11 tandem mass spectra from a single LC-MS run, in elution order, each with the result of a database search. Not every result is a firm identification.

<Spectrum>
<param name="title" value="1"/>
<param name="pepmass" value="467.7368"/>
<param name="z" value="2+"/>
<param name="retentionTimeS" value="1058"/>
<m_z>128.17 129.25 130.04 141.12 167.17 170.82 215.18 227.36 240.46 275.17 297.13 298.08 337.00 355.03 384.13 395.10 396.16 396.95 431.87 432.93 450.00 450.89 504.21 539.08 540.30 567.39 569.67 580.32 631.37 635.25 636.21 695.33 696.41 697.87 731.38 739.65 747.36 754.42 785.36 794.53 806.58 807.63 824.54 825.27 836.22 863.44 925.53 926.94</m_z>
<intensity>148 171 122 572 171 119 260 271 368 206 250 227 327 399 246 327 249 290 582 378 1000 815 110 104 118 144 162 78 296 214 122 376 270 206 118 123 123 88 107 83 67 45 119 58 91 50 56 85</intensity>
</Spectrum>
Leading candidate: (+26.02)-GGVGVGSM(+15.99)TK
P(correct): 85%
Intensity explained: 17%
Explained peaks: 141.12 b2 | 297.13 b4 | 395.10 y3 | 539.08 y5 | 540.30 b7 | 695.33 y7 | 794.53 y8

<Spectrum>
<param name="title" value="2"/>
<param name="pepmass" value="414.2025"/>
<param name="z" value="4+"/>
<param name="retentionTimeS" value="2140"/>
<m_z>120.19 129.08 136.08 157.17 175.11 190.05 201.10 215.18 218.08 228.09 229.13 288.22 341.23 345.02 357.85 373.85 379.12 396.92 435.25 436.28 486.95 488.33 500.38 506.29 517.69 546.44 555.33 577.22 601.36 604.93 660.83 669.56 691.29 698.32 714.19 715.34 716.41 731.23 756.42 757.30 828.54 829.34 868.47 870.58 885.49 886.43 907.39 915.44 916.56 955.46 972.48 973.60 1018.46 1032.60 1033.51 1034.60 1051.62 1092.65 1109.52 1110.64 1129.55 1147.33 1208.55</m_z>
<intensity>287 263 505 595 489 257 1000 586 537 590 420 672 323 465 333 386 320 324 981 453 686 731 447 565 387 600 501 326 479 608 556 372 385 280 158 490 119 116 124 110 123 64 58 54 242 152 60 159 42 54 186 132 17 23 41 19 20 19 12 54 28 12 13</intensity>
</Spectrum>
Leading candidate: GC(+57.02)VEVHSH(+57.02)NAAFIR
P(correct): 70%
Explained peaks: 120.19 Imm-F | 157.17 y1-H2O | 175.11 y1 | 190.05 a2 | 218.08 b2 | 288.22 y2 | 435.25 y3 | 486.95 y8++ | 488.33 y4-H2O | 506.29 y4 | 555.33 y9++ | 577.22 y5 | 601.36 b11-H2O++ | 604.93 y10++ | 669.56 y11++ | 691.29 y6 | 731.23 b13-H2O++ | 868.47 y7-NH3 | 885.49 y7 | 886.43 y7 13C | 955.46 y8-NH3 | 972.48 y8 | 973.60 y8 13C | 1109.52 y9 | 1208.55 y10

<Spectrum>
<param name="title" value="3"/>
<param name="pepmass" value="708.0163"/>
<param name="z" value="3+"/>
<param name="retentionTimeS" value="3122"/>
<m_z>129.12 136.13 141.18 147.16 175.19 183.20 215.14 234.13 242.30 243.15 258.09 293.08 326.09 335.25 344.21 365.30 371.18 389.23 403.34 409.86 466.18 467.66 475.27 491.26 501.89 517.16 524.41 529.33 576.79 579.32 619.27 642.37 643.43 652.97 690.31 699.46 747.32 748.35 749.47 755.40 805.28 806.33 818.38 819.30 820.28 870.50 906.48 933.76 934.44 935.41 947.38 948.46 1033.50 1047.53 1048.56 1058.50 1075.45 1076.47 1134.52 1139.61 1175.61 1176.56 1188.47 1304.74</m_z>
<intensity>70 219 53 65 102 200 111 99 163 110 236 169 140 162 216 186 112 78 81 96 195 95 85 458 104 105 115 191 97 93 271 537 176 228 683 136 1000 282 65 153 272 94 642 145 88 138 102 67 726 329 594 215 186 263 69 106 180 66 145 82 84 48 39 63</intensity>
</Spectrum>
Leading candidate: K(+57.02)TQNIYELQEAGAQGVC(+57.02)R
P(correct): 25%
Other contenders: (+57.02)-KTQNIYELQEAGAQGVC(+57.02)R (confidence 10%)
Explained peaks under the best match: 136.13 Imm-Y | 175.19 y1 | 335.25 y2 | 403.34 b6++ | 409.86 y8++ | 467.66 b7++ | 491.26 y4 | 524.41 b8++ | 529.33 b4 or y10-H2O++ | 579.32 b9-H2O++ | 619.27 y5 | 642.37 b5 | 643.43 b5 13C | 652.97 b10++ | 690.31 y6 | 747.32 y7 | 748.35 y7 13C | 805.28 b6 | 806.33 b6 13C | 818.38 y8 | 819.30 y8 13C | 906.48 a7 | 934.44 b7 | 935.41 b7 13C | 947.38 y9 | 948.46 y9 13C | 1047.53 b8 | 1048.56 b8 13C | 1075.45 y10 | 1076.47 y10 13C | 1175.61 b9 | 1176.56 b9 13C | 1188.47 y11 | 1304.74 b10

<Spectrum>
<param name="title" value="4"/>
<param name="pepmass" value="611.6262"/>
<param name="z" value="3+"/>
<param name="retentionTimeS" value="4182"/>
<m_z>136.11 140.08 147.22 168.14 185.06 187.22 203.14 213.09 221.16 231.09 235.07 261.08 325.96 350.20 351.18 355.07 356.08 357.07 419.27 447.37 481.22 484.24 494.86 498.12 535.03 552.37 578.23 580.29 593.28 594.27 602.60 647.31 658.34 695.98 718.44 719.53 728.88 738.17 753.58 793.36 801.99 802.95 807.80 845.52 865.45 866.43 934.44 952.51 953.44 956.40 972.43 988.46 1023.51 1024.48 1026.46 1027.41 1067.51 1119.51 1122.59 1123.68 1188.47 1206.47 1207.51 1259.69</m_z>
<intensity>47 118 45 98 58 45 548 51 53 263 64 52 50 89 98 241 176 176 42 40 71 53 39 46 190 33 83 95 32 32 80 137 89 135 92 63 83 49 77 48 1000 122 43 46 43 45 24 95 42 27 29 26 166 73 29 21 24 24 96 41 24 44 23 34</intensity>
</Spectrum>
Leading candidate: TEPN(+0.98)MHVASFAYSHIK
P(correct): 95%
Molecular formula: C82H121N21O25S; Intensity explained: 56%
Explained peaks: 136.11 Imm-Y | 147.22 y1 | 203.14 a2 | 213.09 b2-H2O | 231.09 b2 | 484.24 y4 | 535.03 y14+++ | 578.23 y15+++ | 647.31 y5 | 695.98 y12++ | 718.44 y6 | 753.58 y13++ | 801.99 y14++ | 865.45 y7 | 866.43 y15++ | 934.44 y8-H2O | 952.51 y8 | 953.44 y8 13C | 1023.51 y9 | 1024.48 y9 13C | 1122.59 y10 | 1123.68 y10 13C | 1259.69 y11

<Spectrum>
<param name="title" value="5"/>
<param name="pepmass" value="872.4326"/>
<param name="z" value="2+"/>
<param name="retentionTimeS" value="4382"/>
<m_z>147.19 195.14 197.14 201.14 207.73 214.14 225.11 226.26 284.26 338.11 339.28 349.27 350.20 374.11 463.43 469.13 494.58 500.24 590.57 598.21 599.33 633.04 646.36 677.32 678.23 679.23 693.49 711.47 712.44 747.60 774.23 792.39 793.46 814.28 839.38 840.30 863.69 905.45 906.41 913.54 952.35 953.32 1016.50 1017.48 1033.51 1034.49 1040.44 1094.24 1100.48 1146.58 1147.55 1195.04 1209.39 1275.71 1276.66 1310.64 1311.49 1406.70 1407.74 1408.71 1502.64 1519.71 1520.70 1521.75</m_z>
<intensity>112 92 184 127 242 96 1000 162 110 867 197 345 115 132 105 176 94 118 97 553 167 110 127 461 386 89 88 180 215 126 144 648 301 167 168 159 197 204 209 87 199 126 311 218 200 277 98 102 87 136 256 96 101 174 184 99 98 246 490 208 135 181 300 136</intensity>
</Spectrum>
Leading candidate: SHLMEIQLN(+0.98)GGTISDK
P(correct): 75%
Explained peaks: 147.19 y1 | 197.14 a2 | 225.11 b2 | 338.11 b3 | 349.27 y3 | 350.20 y3 13C | 469.13 b4 | 598.21 b5 | 599.33 b5 13C | 677.32 y7 | 711.47 b6 | 792.39 y8 | 793.46 y8 13C | 839.38 b7 | 863.69 precursor-H2O++ | 905.45 y9 | 952.35 b8 | 953.32 b8 13C | 1016.50 y10-NH3 | 1017.48 y10-NH3 13C | 1033.51 y10 | 1146.58 y11 | 1275.71 y12 | 1406.70 y13 | 1519.71 y14

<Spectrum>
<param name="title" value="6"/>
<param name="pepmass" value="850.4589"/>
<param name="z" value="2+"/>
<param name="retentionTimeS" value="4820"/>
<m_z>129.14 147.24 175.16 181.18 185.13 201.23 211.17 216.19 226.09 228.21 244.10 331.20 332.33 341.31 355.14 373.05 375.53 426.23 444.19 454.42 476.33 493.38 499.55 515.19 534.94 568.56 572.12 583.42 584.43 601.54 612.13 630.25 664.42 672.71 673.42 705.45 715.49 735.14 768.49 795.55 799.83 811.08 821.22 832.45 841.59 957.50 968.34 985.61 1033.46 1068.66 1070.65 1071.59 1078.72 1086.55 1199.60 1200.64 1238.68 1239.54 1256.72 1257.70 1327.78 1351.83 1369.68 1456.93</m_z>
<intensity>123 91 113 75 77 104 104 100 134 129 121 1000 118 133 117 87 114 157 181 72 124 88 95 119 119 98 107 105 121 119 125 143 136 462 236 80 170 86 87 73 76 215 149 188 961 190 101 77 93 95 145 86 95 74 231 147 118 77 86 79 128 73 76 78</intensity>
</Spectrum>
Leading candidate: (+42.01)-NSEKELELTVALPSK
P(correct): 75%
Explained peaks: 129.14 y1-H2O or a1 | 147.24 y1 | 216.19 a2 or y2-H2O | 226.09 b2-H2O | 244.10 b2 | 331.20 y3 | 355.14 b3-H2O | 373.05 b3 | 426.23 y4-H2O | 444.19 y4 | 493.38 b8++ | 515.19 y5 | 630.25 b5 | 664.42 y12++ | 715.49 y7 | 841.59 precursor-H2O++ | 957.50 y9 | 985.61 b8 | 1070.65 y10 | 1071.59 y10 13C | 1086.55 b9 | 1199.60 y11 | 1200.64 y11 13C | 1238.68 b11-H2O | 1256.72 b11 | 1257.70 b11 13C | 1327.78 y12 | 1351.83 b12-H2O | 1369.68 b12 | 1456.93 y13

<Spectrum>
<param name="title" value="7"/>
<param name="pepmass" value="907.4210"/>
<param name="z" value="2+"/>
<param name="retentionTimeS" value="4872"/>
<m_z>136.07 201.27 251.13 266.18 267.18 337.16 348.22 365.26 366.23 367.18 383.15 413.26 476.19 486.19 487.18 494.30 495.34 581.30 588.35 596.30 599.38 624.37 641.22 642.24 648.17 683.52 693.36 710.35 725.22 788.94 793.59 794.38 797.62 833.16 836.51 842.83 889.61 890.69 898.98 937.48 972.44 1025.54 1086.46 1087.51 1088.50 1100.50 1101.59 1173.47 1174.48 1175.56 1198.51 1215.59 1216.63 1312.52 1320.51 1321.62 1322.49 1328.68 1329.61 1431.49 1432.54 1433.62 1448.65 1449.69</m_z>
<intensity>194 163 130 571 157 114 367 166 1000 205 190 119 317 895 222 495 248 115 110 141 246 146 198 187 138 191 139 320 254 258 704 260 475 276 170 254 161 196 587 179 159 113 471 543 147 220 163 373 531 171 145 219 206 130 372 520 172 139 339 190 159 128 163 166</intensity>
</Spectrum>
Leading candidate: EVHQFSPFNEIHGAAM
P(correct): 99%
Molecular formula: C81H116N22O24S; Intensity explained: 50%
Explained peaks: 201.27 a2 | 348.22 b3-H2O | 366.23 b3 | 367.18 b3 13C | 476.19 b4-H2O | 486.19 y5 | 487.18 y5 13C | 494.30 b4 | 581.30 y6-H2O | 599.38 y6 | 624.37 b5-NH3 | 641.22 b5 | 710.35 b6-H2O | 793.59 y14++ | 797.62 b14++ | 842.83 y15++ | 972.44 b8 | 1086.46 y10 | 1173.47 y11 | 1198.51 b10-NH3 | 1215.59 b10 | 1216.63 b10 13C | 1320.51 y12 | 1328.68 b11 | 1448.65 y13 | 1449.69 y13 13C

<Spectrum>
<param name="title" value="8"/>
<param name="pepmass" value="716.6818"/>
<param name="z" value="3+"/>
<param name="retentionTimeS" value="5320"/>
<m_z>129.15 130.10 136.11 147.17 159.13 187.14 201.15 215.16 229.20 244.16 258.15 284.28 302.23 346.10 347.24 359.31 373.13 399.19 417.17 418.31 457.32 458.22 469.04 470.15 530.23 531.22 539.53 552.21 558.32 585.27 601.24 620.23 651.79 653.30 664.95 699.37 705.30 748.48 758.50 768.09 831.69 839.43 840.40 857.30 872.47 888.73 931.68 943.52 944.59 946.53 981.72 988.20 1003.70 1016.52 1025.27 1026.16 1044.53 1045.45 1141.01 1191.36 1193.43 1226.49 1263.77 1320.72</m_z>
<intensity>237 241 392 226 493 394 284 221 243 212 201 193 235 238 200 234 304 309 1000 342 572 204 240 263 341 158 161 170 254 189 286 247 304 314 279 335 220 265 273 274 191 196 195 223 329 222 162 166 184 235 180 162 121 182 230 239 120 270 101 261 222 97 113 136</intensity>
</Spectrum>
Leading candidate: VSADLETIQM(+15.99)TASLAMH(+57.02)EK
P(correct): 55%
Other contenders: VSADLETIQM(+15.99)TASLAMHE(+57.02)K (confidence 15%)
Explained peaks under the best match: 129.15 y1-H2O | 147.17 y1 | 159.13 a2 | 187.14 b2 | 258.15 b3 | 373.13 b4 | 470.15 y3 | 601.24 y4 | 758.50 y13-H2O++ | 872.47 y7 | 888.73 y15++ | 943.52 y8 | 981.72 y17++ | 1025.27 y18++ | 1044.53 y9 | 1191.36 y10

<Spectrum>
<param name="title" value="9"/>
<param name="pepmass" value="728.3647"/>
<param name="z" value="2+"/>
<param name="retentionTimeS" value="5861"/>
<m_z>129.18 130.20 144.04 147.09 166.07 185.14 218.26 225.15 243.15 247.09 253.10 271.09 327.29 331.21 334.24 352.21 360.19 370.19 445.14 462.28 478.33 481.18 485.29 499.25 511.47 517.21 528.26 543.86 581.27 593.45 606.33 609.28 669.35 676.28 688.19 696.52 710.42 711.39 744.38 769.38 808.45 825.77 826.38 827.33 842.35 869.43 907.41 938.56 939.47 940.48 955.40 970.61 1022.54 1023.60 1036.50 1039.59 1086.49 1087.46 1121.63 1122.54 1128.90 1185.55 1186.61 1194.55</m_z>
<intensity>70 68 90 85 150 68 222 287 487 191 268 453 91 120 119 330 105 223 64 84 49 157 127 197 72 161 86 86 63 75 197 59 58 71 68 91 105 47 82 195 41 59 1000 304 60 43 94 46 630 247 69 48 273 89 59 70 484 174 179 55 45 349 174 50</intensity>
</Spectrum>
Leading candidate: (+42.01)-EVVM(+15.99)LGYGSMIAK
P(correct): 55%
Explained peaks: 129.18 y1-H2O | 144.04 a1 | 147.09 y1 | 218.26 y2 | 243.15 a2 | 253.10 b2-H2O | 271.09 b2 | 331.21 y3 | 352.21 b3-H2O | 370.19 b3 | 445.14 y4-NH3 | 462.28 y4 | 499.25 b4-H2O | 517.21 b4 | 543.86 y10++ | 593.45 y11++ | 606.33 y6 | 669.35 b6-H2O | 769.38 y7 | 808.45 y8-H2O | 826.38 y8 | 827.33 y8 13C | 907.41 b8 | 939.47 y9 | 940.48 y9 13C | 1086.49 y10 | 1087.46 y10 13C | 1185.55 y11 | 1186.61 y11 13C

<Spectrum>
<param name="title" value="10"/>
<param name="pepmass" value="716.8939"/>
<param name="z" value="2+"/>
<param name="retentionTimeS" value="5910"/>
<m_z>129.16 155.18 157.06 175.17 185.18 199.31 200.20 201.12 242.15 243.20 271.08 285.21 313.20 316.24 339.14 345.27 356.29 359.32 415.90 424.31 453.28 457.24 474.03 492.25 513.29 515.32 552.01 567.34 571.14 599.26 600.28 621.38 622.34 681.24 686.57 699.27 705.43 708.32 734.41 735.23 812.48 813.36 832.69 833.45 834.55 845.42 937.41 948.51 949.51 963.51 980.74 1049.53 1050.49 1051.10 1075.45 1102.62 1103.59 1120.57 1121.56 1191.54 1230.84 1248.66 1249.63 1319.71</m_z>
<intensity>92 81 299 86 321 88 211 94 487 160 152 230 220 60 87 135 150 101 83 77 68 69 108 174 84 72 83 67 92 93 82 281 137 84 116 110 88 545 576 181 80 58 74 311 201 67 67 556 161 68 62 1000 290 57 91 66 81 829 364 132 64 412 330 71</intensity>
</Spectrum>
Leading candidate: LAGAATDVIEFGLR
P(correct): 99%
Molecular formula: C64H105N17O20; Intensity explained: 72%
Explained peaks: 157.06 y1-H2O or a2 | 175.17 y1 | 185.18 b2 | 242.15 b3 | 271.08 y2-NH3 | 285.21 a4 | 313.20 b4 | 345.27 y3 | 356.29 a5 | 457.24 a6 | 492.25 y4 | 621.38 y5 | 622.34 y5 13C | 699.27 b8 | 734.41 y6 | 735.23 y6 13C | 812.48 b9 | 833.45 y7 | 834.55 y7 13C | 948.51 y8 | 949.51 y8 13C | 1049.53 y9 | 1050.49 y9 13C | 1102.62 y10-H2O | 1103.59 y10-NH3 | 1120.57 y10 | 1121.56 y10 13C | 1191.54 y11 | 1248.66 y12 | 1249.63 y12 13C | 1319.71 y13

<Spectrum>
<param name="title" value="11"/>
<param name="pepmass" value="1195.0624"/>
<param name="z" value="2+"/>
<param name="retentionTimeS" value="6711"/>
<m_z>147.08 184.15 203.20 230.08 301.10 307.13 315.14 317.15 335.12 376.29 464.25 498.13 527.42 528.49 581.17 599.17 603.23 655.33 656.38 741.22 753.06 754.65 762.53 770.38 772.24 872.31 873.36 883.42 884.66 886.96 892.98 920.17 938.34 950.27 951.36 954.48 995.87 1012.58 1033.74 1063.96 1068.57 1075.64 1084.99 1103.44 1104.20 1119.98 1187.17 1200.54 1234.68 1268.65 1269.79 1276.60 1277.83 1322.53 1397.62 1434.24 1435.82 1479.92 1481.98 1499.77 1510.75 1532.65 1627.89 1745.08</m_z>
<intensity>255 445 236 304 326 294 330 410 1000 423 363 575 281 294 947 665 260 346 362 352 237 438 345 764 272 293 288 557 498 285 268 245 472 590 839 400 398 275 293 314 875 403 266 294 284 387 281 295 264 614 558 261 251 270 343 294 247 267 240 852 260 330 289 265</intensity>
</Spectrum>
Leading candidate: (+42.01)-YEYTYETESLNALNGAINGPK
P(correct): 65%
Explained peaks: 147.08 y1 | 301.10 y3 | 307.13 a2 | 317.15 b2-H2O | 335.12 b2 | 498.13 b3 | 581.17 b4-H2O | 599.17 b4 | 656.38 y7 | 770.38 y8 | 883.42 y9 | 886.96 y17-H2O++ | 954.48 y10 | 1068.57 y11 | 1103.44 b8-H2O | 1268.65 y13 | 1269.79 y13 13C | 1397.62 y14 | 1627.89 y16

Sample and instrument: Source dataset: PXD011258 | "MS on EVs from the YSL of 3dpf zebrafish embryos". Species: Danio rerio. Experimental condition: material: extracellular vesicles. The proteins had been digested by trypsin. Fragmentation: HCD; instrument: LTQ Orbitrap. Fragments were measured at unit resolution, so match them within 0.5 m/z.